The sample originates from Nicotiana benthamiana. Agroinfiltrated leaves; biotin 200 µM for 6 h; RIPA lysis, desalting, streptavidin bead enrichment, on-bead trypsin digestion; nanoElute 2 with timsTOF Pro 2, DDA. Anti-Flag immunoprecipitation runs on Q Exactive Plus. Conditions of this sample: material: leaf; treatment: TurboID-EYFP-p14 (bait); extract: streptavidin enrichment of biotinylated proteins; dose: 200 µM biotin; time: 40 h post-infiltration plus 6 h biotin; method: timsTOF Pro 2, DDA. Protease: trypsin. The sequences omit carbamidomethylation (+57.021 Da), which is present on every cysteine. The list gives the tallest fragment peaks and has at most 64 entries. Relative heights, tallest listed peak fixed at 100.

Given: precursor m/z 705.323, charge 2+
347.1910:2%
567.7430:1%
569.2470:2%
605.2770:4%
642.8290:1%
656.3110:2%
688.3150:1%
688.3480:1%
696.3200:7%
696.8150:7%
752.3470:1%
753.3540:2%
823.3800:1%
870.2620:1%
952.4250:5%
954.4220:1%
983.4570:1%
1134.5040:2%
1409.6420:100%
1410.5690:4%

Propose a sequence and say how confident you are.
EAEKEAFEEAEK (0.99)

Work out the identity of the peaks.
y3	347.1910
b10²⁺	567.7430
b5-H2O	569.2470
y5	605.2770
precursor-H2O²⁺	696.3200
precursor-NH3²⁺	696.8150
y6	752.3470
y7	823.3800
y8	952.4250
b10	1134.5040
precursor	1409.6420

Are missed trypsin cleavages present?
1, on the C-terminal side of K4.

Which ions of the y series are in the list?
y3, y5, y6, y7 and y8.